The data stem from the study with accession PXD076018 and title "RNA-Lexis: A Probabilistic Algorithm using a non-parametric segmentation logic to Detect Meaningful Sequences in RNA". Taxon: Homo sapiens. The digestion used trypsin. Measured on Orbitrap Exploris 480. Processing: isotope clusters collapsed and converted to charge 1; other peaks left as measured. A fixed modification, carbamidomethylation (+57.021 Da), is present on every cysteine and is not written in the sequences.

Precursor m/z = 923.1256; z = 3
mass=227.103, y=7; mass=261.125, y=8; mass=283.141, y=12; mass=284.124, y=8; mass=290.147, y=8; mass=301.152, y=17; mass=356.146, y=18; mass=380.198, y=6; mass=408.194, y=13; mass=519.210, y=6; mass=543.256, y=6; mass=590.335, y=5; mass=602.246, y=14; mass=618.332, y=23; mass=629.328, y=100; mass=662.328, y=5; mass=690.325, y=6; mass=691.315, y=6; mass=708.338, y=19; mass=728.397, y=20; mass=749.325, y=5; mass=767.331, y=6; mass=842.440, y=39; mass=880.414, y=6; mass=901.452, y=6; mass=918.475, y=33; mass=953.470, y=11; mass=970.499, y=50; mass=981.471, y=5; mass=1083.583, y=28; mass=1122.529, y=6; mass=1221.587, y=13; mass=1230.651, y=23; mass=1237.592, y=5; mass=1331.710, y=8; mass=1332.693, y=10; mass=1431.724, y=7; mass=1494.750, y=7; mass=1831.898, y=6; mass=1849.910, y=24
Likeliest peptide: [+43.0058]-EKPYFPIPEEYTFIQNVPLEDR
Probability correct: 0.75
Other contenders: EK[+43.0058]PYFPIPEEYTFIQNVPLEDR, probability 0.10
Same sequence; the site is what is uncertain.
Protein: Heterogeneous nuclear ribonucleoprotein U (HNRNPU, Q00839) | Taxon: Homo sapiens | Precursor neutral mass: 2766.355 Da
Peak identities, taking the likeliest candidate: 227.103 = int PE, 261.125 = int PY, 283.141 = b(2)-H2O, 284.124 = b(2)-NH3, 290.147 = y(2), 301.152 = b(2), 356.146 = int PEE, 380.198 = b(3)-H2O, 408.194 = int PYF, 519.210 = int PEEY, 543.256 = b(4)-H2O, 618.332 = int PYFPI, 629.328 = y(5), 690.325 = b(5)-H2O, 691.315 = b(5)-NH3, 708.338 = b(5), 728.397 = y(6), 767.331 = int PEEYTF, 842.440 = y(7), 901.452 = b(7)-NH3, 918.475 = b(7), 953.470 = y(8)-NH3, 970.499 = y(8), 1083.583 = y(9), 1230.651 = y(10), 1331.710 = y(11), 1831.898 = y(15)-H2O, 1849.910 = y(15)